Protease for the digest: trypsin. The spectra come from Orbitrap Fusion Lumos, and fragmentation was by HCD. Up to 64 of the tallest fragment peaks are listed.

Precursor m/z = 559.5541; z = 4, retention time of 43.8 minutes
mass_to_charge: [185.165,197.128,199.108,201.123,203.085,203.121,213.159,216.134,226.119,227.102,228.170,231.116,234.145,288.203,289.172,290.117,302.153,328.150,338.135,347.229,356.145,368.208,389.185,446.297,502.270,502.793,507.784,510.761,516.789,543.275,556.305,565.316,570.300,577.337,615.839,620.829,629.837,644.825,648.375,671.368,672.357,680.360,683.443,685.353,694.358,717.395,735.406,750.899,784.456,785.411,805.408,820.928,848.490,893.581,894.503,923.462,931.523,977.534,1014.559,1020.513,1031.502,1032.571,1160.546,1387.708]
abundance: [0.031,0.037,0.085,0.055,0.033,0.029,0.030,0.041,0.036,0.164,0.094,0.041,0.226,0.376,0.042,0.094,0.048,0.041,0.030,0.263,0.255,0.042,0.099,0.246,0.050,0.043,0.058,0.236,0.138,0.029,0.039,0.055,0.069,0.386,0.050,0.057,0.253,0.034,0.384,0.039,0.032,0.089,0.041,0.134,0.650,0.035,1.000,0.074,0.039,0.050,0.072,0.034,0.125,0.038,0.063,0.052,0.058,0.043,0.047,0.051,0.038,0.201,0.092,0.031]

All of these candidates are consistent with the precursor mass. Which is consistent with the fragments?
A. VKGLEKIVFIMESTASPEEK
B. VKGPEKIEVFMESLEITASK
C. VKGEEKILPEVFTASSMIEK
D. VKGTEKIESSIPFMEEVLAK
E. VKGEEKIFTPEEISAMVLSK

E, which is VKGEEKIFTPEEISAMVLSK. Matched b and y ions: 2 for A, 6 for B, 4 for C, 1 for D and 22 for E.

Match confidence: 0.99
Fragment assignments: 185.165 VL-CO internal, 199.108 b4-NH3^2+, 201.123 IS internal, 203.085 AM internal, 203.121 MV-CO internal, 213.159 VL internal, 216.134 y2-H2O, 227.102 PE internal, 228.170 b2, 231.116 MV internal, 234.145 y2, 289.172 y5^2+, 290.117 SAM internal, 302.153 AMV internal, 328.150 TPE internal, 338.135 PEE-H2O internal, 347.229 y3, 356.145 PEE internal, 368.208 y7^2+, 389.185 SAMV internal, 446.297 y4, 507.784 b9-H2O^2+, 516.789 b9^2+, 543.275 b5, 556.305 b10-H2O^2+, 565.316 b10^2+, 577.337 y5, 620.829 b11-H2O^2+, 629.837 b11^2+, 648.375 y6, 671.368 b6, 685.353 b12-H2O^2+, 694.358 b12^2+, 717.395 y7-H2O, 735.406 y7, 750.899 b13^2+, 784.456 b7, 785.411 b14-H2O^2+, 820.928 b15-H2O^2+, 848.490 y8, 931.523 b8, 977.534 y9, 1014.559 b9-H2O, 1032.571 b9, 1387.708 b12